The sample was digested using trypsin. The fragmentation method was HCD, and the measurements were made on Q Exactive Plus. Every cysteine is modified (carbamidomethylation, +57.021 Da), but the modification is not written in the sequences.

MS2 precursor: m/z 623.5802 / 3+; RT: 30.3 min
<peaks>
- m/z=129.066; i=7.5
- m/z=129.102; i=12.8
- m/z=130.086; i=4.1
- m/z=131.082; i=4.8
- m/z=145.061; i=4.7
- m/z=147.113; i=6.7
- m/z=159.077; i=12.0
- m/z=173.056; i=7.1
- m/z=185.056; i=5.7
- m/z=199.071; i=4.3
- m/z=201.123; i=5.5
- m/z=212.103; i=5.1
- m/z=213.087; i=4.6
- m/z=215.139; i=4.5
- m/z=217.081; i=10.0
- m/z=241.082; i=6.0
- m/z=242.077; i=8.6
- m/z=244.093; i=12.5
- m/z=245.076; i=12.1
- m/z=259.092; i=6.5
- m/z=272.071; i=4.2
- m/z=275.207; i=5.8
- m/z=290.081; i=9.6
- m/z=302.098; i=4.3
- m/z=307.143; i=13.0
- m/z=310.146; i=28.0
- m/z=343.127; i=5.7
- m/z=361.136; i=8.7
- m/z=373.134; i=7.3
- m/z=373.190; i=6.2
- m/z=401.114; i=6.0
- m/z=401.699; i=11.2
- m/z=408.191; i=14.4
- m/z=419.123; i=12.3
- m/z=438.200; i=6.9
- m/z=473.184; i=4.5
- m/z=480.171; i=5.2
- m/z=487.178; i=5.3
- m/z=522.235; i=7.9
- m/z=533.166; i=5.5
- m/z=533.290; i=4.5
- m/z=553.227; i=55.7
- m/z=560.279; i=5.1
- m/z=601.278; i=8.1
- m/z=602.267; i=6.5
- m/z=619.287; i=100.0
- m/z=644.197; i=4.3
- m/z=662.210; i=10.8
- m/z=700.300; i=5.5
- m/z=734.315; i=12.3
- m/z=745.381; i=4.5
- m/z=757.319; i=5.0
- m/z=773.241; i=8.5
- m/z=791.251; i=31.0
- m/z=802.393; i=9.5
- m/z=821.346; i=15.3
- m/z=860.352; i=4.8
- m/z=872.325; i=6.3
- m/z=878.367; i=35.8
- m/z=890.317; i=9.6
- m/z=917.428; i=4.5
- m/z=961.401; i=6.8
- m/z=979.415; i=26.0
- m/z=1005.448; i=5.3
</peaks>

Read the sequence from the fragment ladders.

With a charge of 3+, the precursor at m/z 623.5802 amounts to 1867.719 Da as a neutral molecule.

The y ladder begins at 19.018 (water plus a proton) and is read from the C-terminus:
y1 147.113: +128.095 = K
y2 307.143: +160.030 = C(+57.02)
y3 408.191: +101.048 = T
y4 522.235: +114.044 = N
y5 619.287: +97.052 = P
y6 734.315: +115.028 = D
y7 821.346: +87.031 = S
y8 878.367: +57.021 = G
y9 979.415: +101.048 = T
Interval from the last y ion to the full peptide (MH+): 889.31 = residues left unassigned

b ladder, read from the N-terminal end, beginning with a proton (1.007):
b 129.066: +128.059 = tentatively Q, or A + G, order unknown
b 244.093: +115.027 = D
b 373.134: +129.041 = E
b 533.166: +160.032 = C(+57.02)
b 662.210: +129.044 = E
b 791.251: +129.041 = E
b 890.317: +99.066 = V

Reading, N- to C-terminus: <gap 128.059>DECEEVTGSDPNTCK (unresolved stretches are given as masses).

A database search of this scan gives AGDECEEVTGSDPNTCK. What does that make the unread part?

Gap 128.059 -> AG (128.059)
Total: 1867.720 Da calculated, 1867.719 Da from the precursor.

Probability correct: 99%
Identified fragments: 129.066 (b2), 129.102 (y1-H2O), 130.086 (y1-NH3), 131.082 (TG-CO internal), 145.061 (GS internal), 147.113 (y1), 159.077 (TG internal), 173.056 (GD internal), 201.123 (VT internal), 212.103 (PN internal), 213.087 (DP internal), 217.081 (DE-CO internal), 241.082 (EE-H2O internal), 244.093 (b3), 245.076 (DE internal), 259.092 (EE internal), 272.071 (EC-H2O internal), 290.081 (EC internal), 302.098 (GDE internal), 307.143 (y2), 310.146 (y5²⁺), 361.136 (TGSD internal), 373.134 (b4), 401.114 (ECE-H2O internal), 408.191 (y3), 419.123 (ECE internal), 473.184 (PNTC internal), 522.235 (y4), 533.166 (b5), 601.278 (y5-H2O), 602.267 (y5-NH3), 619.287 (y5), 644.197 (b6-H2O), 662.210 (b6), 734.315 (y6), 773.241 (b7-H2O), 791.251 (b7), 821.346 (y7), 860.352 (y8-H2O), 878.367 (y8), 890.317 (b8), 961.401 (y9-H2O), 979.415 (y9)